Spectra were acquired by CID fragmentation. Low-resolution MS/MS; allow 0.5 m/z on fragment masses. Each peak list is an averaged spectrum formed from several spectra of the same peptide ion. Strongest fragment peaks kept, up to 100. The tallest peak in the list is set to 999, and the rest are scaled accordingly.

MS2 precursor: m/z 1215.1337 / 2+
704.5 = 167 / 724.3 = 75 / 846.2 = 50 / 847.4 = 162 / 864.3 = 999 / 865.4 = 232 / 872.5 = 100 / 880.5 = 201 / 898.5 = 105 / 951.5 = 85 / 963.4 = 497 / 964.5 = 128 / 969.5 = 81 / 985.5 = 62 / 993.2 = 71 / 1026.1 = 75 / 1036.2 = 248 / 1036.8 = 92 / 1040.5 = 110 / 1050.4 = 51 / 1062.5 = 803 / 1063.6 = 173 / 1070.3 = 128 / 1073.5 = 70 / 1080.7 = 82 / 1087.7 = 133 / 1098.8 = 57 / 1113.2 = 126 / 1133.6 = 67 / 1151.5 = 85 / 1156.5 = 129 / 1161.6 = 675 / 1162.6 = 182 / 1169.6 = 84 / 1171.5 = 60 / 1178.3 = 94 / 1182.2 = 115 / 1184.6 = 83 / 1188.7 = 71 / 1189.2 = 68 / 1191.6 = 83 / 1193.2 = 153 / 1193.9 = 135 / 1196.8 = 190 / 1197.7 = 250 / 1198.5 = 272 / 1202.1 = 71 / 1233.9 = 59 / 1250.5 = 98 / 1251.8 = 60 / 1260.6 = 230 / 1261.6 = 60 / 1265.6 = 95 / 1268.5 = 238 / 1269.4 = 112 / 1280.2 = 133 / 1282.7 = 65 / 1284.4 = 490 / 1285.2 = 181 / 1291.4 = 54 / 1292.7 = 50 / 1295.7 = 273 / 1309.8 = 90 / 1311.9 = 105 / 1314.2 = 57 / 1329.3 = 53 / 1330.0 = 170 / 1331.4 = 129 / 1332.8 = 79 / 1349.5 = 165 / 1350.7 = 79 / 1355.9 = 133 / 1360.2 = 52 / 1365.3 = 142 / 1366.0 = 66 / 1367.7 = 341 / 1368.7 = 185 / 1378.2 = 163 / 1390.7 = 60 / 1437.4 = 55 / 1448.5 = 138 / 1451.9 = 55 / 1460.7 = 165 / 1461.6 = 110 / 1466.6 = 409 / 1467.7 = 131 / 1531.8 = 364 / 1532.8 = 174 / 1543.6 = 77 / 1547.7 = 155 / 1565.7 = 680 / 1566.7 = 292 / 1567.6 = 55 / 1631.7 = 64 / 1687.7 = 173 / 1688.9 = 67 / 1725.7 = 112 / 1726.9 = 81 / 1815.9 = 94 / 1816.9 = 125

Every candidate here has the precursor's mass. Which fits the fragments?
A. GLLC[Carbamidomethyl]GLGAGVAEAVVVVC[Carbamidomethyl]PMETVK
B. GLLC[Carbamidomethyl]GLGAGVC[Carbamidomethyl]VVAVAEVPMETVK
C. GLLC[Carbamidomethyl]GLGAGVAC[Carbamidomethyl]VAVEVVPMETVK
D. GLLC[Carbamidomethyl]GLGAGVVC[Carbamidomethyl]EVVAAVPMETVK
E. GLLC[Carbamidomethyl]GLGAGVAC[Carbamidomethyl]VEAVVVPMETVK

A
b and y ions with a match: 22 for A, 8 for B, 11 for C, 8 for D and 11 for E.

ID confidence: secure
Peak identities: y6 704.5; b8-18 724.3; y7-18 846.2; y7-17 847.4; y7 864.3; y7 M+1 865.4; b10-18 880.5; b10 898.5; b11-18 951.5; y8 963.4; y8 M+1 964.5; b11 969.5; y9 1062.5; y9 M+1 1063.6; y21^2 1073.5; b13-18 1151.5; y10 1161.6; y10 M+1 1162.6; b13 1169.6; b14-18 1250.5; y11 1260.6; y11 M+1 1261.6; b14 1268.5; b14 M+1 1269.4; b15 1367.7; b15 M+1 1368.7; y13 1460.7; y13 M+1 1461.6; b16 1466.6; b16 M+1 1467.7; y14 1531.8; y14 M+1 1532.8; b17-18 1547.7; b17 1565.7; b17 M+1 1566.7; y16 1687.7; b18 1725.7; y18 1815.9; y18 M+1 1816.9